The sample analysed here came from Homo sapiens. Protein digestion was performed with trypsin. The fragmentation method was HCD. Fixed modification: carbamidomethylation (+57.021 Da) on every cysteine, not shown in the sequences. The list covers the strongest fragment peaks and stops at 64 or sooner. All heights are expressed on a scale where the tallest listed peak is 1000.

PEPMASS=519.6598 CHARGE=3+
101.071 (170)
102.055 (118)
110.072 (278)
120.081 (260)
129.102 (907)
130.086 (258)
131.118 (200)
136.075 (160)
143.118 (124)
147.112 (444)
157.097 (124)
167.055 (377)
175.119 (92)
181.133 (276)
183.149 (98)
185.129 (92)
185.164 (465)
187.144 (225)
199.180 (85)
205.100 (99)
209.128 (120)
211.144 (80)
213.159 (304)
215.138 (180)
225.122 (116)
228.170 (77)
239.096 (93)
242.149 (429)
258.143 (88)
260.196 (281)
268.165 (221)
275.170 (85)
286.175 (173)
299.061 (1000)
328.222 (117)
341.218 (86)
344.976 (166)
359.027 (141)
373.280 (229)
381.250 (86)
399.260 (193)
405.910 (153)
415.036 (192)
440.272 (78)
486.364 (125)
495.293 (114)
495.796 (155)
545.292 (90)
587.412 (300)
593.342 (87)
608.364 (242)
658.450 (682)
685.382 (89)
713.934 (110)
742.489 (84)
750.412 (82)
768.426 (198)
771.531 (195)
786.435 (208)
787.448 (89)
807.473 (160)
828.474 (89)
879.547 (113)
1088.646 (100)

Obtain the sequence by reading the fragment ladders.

Precursor: m/z 519.6598; charge: 3+; neutral mass: 1555.958 Da.

y ions in order from the C-terminus, measured from water plus a proton (19.018):
y1 147.112: +128.094 = K
y2 260.196: +113.084 = L/I
y3 373.280: +113.084 = L/I
y4 486.364: +113.084 = L/I
y5 587.412: +101.048 = T
y6 658.450: +71.038 = A
y7 771.531: +113.081 = L/I
y? 1088.646: +317.115 = possibly M + W
From the last y ion to the intact peptide (MH+): 468.32 = an unresolved gap

b ladder (N-terminus first), start = proton (1.007):
b2 242.149: +241.142 = possibly L/I + Q
b3 341.218: +99.069 = V
b? 685.382: +344.164 = an unresolved gap
b? 786.435: +101.053 = T

Given the precursor mass, the b ion at 341.218 and the y ion at 1088.646 break bonds that are 128.11 apart: K
Given the precursor mass, the b ion at 685.382 and the y ion at 1088.646 break bonds that are 216.06 apart: possibly D + T, or E + S

Combined: (241.142 Da)VK(216.06 Da)TLATLLLK. These steps give only the mass of each gap. I and L are not distinguished.

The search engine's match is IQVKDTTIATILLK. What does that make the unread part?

241.142 Da is IQ, whose residues add up to 241.143.
216.06 Da is DT, whose residues add up to 216.075.
Peptide mass: 1555.955 Da (calculated).

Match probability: 99%
Ion assignments: immonium Q 101.071, y1-H2O 129.102, y1-NH3 130.086, y1 147.112, y3++ 187.144, b2-NH3 225.122, b2 242.149, y2 260.196, internal-TIA-H2O 268.165, internal-TIA 286.175, internal-TIL 328.222, b3 341.218, y3 373.280, internal-IATI 399.260, y4 486.364, y5 587.412, y6 658.450, b6 685.382, y13-NH3++ 713.934, b7-H2O 768.426, y7 771.531, b7 786.435, y10 1088.646